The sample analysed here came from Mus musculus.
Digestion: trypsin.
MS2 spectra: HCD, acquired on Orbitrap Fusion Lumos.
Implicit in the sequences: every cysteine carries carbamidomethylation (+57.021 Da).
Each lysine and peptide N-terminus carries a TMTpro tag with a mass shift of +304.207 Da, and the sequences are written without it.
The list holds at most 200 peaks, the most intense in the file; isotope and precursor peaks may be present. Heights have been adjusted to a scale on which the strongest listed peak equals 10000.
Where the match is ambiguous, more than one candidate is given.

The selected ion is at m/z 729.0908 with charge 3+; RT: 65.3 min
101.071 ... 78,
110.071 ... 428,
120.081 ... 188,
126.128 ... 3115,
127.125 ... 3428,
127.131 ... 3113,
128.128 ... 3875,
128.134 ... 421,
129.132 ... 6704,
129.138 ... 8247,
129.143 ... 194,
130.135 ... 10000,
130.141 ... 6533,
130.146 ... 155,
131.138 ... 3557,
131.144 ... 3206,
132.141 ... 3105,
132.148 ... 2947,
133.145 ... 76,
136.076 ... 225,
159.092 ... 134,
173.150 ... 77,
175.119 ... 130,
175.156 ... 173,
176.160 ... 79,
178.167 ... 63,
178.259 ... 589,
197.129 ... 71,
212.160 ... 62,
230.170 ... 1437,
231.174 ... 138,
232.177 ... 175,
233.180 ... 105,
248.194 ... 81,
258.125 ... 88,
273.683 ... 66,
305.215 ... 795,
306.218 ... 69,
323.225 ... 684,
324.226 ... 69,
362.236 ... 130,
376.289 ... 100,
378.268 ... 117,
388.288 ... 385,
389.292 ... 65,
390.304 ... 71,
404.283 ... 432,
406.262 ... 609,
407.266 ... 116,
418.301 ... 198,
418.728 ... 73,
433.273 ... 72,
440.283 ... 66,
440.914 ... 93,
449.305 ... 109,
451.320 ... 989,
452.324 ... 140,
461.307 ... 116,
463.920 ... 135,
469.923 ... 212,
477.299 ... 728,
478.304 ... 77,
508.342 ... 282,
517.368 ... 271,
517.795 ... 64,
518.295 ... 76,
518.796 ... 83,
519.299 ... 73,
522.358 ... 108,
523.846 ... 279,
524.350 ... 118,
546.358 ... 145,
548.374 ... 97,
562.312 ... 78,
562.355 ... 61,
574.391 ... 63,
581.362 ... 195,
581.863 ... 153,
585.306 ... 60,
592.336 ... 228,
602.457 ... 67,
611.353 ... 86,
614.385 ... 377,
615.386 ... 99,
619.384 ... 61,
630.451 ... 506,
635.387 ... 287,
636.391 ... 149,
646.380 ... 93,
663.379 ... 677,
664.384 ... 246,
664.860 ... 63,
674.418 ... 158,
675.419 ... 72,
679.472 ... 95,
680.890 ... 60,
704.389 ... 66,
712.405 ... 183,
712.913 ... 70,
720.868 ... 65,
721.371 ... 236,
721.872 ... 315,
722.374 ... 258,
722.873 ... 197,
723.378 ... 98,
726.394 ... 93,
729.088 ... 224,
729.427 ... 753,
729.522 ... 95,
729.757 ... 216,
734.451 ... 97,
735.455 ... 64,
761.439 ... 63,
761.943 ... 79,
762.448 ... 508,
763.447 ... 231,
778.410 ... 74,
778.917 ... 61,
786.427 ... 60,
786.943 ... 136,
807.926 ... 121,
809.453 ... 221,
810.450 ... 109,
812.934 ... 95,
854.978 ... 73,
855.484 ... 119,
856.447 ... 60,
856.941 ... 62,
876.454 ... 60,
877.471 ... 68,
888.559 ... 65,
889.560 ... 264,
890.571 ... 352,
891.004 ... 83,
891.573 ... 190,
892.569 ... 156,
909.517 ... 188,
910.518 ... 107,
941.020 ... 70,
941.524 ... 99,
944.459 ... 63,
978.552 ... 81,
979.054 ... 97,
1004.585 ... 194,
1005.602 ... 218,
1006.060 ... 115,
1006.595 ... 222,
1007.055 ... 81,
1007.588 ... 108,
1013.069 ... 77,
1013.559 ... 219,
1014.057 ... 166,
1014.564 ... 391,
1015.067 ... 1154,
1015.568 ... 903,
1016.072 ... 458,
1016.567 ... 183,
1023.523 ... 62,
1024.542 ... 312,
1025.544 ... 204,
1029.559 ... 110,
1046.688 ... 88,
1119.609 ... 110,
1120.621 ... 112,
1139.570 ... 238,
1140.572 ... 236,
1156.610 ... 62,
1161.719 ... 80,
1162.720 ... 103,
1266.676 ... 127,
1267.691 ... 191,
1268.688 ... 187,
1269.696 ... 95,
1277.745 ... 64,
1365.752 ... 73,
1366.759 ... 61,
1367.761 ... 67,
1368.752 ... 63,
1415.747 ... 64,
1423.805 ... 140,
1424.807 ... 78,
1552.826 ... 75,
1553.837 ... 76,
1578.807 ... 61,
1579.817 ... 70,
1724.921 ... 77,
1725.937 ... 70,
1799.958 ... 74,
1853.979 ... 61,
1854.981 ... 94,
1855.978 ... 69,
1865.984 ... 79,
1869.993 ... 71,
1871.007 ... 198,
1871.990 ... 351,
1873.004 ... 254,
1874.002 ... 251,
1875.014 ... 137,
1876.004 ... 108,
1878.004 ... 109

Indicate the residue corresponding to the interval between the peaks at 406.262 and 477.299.
The match is alanine (A): gap 71.037, residue mass 71.037.

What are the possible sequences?
TAWVFDDKYK
Confidence: almost certain

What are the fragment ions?
- 120.08: F immonium
- 126.13: reporter ion
- 127.13: reporter ion
- 127.13: reporter ion
- 128.13: reporter ion
- 128.13: reporter ion
- 129.13: reporter ion
- 129.14: reporter ion
- 129.14: reporter ion
- 130.14: reporter ion
- 130.14: reporter ion
- 130.15: reporter ion
- 131.14: reporter ion
- 131.14: reporter ion
- 132.14: reporter ion
- 132.15: reporter ion
- 133.15: reporter ion
- 136.08: Y immonium
- 159.09: W immonium
- 305.22: intact tag
- 306.22: intact tag+i
- 378.27: a1
- 406.26: b1
- 407.27: b1+i
- 449.31: a2
- 451.32: y1
- 452.32: y1+i
- 477.30: b2
- 478.30: b2+i
- 523.85: y3^2
- 524.35: y3^2+i
- 581.36: y4^2
- 581.86: y4^2+i
- 614.39: y2
- 615.39: y2+i
- 635.39: a3
- 636.39: a3+i
- 663.38: b3
- 664.38: b3+i
- 712.41: y6^2
- 729.09: parent^3
- 734.45: a4
- 735.46: a4+i
- 761.94: y7^2
- 762.45: b4
- 763.45: b4+i
- 854.98: y8^2
- 855.48: y8^2+i
- 909.52: b5
- 910.52: b5+i
- 1024.54: b6
- 1025.54: b6+i
- 1046.69: y3
- 1139.57: b7
- 1140.57: b7+i
- 1161.72: y4
- 1162.72: y4+i
- 1423.81: y6
- 1424.81: y6+i

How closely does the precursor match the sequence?
Calculated m/z 729.0873 implies an error of +4.8 ppm.